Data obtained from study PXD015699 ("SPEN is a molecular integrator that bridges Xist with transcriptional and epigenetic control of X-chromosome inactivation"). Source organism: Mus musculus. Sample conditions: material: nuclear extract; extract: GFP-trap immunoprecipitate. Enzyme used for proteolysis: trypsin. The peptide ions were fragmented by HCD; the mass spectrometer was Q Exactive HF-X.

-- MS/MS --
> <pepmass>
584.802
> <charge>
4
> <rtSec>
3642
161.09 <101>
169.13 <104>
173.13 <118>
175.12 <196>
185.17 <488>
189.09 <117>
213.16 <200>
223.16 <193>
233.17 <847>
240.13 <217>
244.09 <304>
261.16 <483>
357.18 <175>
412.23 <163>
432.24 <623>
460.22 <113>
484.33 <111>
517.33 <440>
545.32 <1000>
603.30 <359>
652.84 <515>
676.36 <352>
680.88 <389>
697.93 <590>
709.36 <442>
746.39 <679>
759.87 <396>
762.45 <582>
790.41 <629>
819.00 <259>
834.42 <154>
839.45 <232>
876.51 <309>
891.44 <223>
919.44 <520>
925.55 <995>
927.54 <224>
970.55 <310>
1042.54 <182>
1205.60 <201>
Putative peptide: RFQIMNEIVYEKIMEHAGK (prob. 99%)
PTMs: none
Molecular formula: C104H166N28O29S2
Intensity explained: 36%
Backbone bonds with an ion: 9 of 18
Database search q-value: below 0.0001
Taxon: Mus musculus
Measured neutral mass: 2335.179 Da
Marked peaks:
357.18	internal-NEI
412.23	y_4
432.24	b_3
460.22	b_7++
517.33	a_4
545.32	b_4
603.30	y_10++
652.84	y_11++
676.36	b_5
790.41	b_6
919.44	b_7
1042.54	y_9
1205.60	y_10